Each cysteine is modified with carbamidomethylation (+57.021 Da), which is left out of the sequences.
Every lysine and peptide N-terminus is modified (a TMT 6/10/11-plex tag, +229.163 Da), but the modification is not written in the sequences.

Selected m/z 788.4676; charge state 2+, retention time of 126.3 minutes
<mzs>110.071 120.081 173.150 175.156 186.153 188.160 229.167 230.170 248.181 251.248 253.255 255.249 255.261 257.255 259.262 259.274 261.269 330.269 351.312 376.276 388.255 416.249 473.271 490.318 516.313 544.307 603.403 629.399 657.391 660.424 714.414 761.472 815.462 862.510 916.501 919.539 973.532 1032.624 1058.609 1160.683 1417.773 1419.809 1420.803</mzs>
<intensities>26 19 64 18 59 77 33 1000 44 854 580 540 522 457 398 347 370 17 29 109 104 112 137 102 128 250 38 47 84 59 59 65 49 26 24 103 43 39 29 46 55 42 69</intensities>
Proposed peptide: WGALGTTGLNK
Match probability: 0.99
Theoretical neutral mass: 1574.9186 Da; Error: +1.3 ppm; Intensity explained: 36%; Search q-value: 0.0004; Neutral mass: 1574.921 Da; Order not fixed by the main ion series: none
Ions assigned:
- cleaved tag, 230.170
- y1, 376.276
- a1, 388.255
- b1, 416.249
- b2, 473.271
- y2, 490.318
- a3, 516.313
- b3, 544.307
- y3, 603.403
- a4, 629.399
- b4, 657.391
- y4, 660.424
- b5, 714.414
- y5, 761.472
- b6, 815.462
- b7, 916.501
- y7, 919.539
- b8, 973.532
- y8, 1032.624
- y10, 1160.683

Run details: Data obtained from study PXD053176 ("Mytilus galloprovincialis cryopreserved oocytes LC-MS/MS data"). Sample: Mytilus galloprovincialis. Conditions of this sample: material: oocytes; multiplexed conditions: seawater control, DMSO 1.5 M, ethylene glycol 1.5 M, each cryoprotectant with flash freezing or monitored slow freezing; fraction: 8. Proteins were cut into peptides with trypsin. These spectra were measured on LTQ Orbitrap Elite.